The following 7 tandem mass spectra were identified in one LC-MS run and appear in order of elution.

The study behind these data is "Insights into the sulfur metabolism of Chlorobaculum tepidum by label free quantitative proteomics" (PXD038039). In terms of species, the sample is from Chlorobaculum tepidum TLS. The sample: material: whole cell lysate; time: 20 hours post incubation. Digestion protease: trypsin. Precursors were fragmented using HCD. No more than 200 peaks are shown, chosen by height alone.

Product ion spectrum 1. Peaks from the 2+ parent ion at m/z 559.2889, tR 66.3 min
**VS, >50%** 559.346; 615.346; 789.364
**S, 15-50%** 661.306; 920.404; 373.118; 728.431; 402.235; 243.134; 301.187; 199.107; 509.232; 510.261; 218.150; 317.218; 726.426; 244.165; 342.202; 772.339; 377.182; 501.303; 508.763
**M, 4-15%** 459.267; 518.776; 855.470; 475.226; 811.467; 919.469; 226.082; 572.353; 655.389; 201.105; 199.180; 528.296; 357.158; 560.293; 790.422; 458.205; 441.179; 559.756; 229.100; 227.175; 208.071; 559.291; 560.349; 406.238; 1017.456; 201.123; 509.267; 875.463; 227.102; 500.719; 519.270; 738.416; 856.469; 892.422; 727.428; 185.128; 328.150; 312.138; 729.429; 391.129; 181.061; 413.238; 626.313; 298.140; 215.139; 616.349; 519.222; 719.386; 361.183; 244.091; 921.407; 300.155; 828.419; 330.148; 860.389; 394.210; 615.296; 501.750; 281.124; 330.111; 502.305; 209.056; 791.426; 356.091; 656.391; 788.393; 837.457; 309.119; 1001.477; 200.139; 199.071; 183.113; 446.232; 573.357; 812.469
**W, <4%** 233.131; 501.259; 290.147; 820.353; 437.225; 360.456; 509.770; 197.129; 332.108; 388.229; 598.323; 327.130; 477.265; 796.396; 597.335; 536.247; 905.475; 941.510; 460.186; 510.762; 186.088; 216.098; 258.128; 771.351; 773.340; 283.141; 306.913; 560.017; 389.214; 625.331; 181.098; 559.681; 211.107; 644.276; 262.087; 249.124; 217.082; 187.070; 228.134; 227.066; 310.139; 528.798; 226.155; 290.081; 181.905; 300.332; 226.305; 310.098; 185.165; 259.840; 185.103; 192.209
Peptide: TPEAM(ox)LANVR
Posterior probability: 90%
Assignments: b2 at 199.107, y7-CH4SO at 726.426, y9++ at 508.763, y4 at 459.267, y8-CH4SO at 855.470, y8 at 919.469, y5 at 572.353, y6-CH4SO at 655.389, y7 at 790.422, precursor++ at 559.291, y9++ isotope at 509.267, y8-CH4SO isotope at 856.469, y7-CH4SO isotope at 727.428, b3 at 328.150, y6 at 719.386, a3 at 300.155, y7 isotope at 791.426, y6-CH4SO isotope at 656.391, y5 isotope at 573.357, y9++ 2nd isotope at 509.770, y3 at 388.229, b2-H2O at 181.098, b3-H2O at 310.139
Likely interfering peptide: TPMQWNADR (2+), giving y2 at 290.147, b3 at 330.148, y3 at 361.183, b4 at 458.205, y4 at 475.226, y5 at 661.306, y6 at 789.364, y7 at 920.404, y8 at 1017.456

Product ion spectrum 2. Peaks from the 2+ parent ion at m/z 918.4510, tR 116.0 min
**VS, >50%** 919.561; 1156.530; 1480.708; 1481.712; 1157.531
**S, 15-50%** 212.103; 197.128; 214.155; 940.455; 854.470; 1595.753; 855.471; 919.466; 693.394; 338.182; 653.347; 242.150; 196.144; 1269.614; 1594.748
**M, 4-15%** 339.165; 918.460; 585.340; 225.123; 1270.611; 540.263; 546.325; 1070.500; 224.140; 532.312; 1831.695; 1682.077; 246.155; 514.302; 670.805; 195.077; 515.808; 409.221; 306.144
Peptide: QINPNISESAELMYAR
Posterior probability: 99%
Assignments: y10 at 1156.530, y13 at 1480.708, y13 isotope at 1481.712, y10 isotope at 1157.531, internal-NP at 212.103, a2 at 214.155, y8 at 940.455, y14 isotope at 1595.753, b3-H2O at 338.182, y5 at 653.347, b2 at 242.150, y11 at 1269.614, y14 at 1594.748, b3-NH3 at 339.165, b2-NH3 at 225.123, y11 isotope at 1270.611, y4 at 540.263, b2-H2O at 224.140, y2 at 246.155, y3 at 409.221

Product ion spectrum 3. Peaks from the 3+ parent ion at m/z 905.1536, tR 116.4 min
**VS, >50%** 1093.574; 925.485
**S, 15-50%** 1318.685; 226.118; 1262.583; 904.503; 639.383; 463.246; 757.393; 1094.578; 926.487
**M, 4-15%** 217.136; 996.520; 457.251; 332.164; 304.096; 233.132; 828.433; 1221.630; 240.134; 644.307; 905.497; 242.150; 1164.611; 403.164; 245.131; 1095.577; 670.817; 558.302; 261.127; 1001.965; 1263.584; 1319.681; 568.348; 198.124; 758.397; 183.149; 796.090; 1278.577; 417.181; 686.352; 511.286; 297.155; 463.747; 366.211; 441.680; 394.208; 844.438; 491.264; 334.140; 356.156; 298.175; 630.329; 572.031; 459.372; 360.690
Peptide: LQDGMVIKPLSAAAPGAPAPAAQTPNAR
Posterior probability: 90%
Assignments: y11 at 1093.574, y9 at 925.485, y14 at 1318.685, internal-APG at 226.118, y9++ at 463.246, b7 at 757.393, y11 isotope at 1094.578, y9 isotope at 926.487, y10 at 996.520, y4 at 457.251, internal-DGM at 304.096, y8 at 828.433, y13 at 1221.630, internal-AAP at 240.134, b6 at 644.307, b2 at 242.150, y12 at 1164.611, internal-DGMV at 403.164, y11 2nd isotope at 1095.577, y5 at 558.302, y14 isotope at 1319.681, b7 isotope at 758.397, y6 at 686.352, internal-PLSAAA at 511.286, internal-AAPG at 297.155, y9++ isotope at 463.747, internal-PGAPA at 394.208, internal-PGAPAP at 491.264, internal-PLS at 298.175

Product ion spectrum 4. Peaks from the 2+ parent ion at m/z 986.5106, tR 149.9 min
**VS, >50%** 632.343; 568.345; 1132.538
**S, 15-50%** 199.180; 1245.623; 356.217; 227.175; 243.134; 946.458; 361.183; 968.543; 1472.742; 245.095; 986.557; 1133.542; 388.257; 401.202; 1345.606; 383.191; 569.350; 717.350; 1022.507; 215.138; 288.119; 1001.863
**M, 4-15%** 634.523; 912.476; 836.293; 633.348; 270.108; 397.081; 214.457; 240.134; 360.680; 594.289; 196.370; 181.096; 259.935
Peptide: LEGTVNLIWQTGALDADR
Posterior probability: 90%
Assignments: y10 at 1132.538, y11 at 1245.623, b2 at 243.134, y9 at 946.458, y3 at 361.183, y13 at 1472.742, y10 isotope at 1133.542, b4 at 401.202, b4-H2O at 383.191, y7 at 717.350, a2 at 215.138, internal-EGT at 288.119, internal-EGT-H2O at 270.108

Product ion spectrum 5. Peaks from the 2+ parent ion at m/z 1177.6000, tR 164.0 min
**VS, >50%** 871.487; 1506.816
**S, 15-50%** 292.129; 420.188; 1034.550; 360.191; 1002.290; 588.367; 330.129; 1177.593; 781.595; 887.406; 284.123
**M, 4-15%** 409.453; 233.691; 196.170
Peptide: YQQVDDVPVYIYPADLLSQK
Posterior probability: 90%
Assignments: y8 at 871.487, y13 at 1506.816, b2 at 292.129, b3 at 420.188, y9 at 1034.550, internal-PVY at 360.191, y5 at 588.367, internal-VDD at 330.129, precursor++ at 1177.593, internal-PAD at 284.123

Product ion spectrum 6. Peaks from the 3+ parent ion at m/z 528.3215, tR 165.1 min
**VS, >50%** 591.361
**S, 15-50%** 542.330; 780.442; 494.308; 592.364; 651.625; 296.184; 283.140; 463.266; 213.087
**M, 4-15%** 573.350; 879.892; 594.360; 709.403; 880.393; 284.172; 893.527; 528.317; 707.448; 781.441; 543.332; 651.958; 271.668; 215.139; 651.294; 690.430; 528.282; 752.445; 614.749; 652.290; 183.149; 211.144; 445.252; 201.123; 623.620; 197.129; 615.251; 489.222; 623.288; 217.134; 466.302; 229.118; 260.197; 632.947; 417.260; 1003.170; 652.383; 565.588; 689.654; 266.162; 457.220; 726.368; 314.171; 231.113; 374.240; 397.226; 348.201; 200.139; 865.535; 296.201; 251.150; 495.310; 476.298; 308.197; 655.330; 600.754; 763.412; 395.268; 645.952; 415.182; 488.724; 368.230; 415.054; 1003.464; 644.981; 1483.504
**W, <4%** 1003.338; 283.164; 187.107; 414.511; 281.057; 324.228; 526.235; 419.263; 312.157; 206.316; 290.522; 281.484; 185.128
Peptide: WPLLAAGALVPPLHK
Posterior probability: 98%
Assignments: y5 at 591.361, b8 at 780.442, y4 at 494.308, y5 isotope at 592.364, y5++ at 296.184, b7 at 709.403, y2 at 284.172, b9 at 893.527, precursor+++ at 528.317, b8 isotope at 781.441, y6 at 690.430, a8 at 752.445, internal-PPLH at 445.252, internal-PLLAA at 466.302, b6 at 652.383, y2-H2O at 266.162, b3 at 397.226, internal-PLH at 348.201, a9 at 865.535, y4 isotope at 495.310, y4-H2O at 476.298, internal-PPL at 308.197, internal-PLLA at 395.268, internal-PLL at 324.228

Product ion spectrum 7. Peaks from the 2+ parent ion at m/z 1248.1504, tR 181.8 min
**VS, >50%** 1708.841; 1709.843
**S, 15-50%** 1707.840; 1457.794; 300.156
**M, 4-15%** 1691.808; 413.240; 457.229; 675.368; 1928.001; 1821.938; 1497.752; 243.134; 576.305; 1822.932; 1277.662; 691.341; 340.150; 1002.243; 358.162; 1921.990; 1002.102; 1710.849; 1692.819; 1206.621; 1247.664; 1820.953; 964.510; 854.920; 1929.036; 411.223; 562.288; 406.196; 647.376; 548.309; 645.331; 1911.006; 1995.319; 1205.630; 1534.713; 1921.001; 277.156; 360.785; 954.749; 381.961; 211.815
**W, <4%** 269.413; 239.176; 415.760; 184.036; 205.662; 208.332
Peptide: GLELYVIPNGYAGLYNLLNQDR
Posterior probability: 90%
Assignments: y15 at 1707.840, b3 at 300.156, b4 at 413.240, b6 at 675.368, b5 at 576.305, y16 at 1820.953, internal-ELY at 406.196, a6 at 647.376, a5 at 548.309, y5 at 645.331, y10 at 1205.630